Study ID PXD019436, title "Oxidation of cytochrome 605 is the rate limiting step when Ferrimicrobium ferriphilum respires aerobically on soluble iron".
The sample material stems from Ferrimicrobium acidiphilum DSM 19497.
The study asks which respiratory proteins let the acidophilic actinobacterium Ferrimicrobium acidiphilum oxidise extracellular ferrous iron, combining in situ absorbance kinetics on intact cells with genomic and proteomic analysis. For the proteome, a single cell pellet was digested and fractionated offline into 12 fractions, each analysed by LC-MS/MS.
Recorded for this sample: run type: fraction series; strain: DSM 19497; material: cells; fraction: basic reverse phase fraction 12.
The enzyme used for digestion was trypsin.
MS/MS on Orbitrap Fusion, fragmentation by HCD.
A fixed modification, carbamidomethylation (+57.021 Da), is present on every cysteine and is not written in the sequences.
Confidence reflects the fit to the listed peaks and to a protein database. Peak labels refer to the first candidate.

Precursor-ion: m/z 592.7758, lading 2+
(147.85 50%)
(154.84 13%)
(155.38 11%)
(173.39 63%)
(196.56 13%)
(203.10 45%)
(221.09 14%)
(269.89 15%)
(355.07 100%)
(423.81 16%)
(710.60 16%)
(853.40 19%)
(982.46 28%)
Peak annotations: 203.10: y2, 853.40: b8, 982.46: b9
Leading candidate: IPNTEPSNEPS, probability 0.60
Observed mass: 1183.537 Da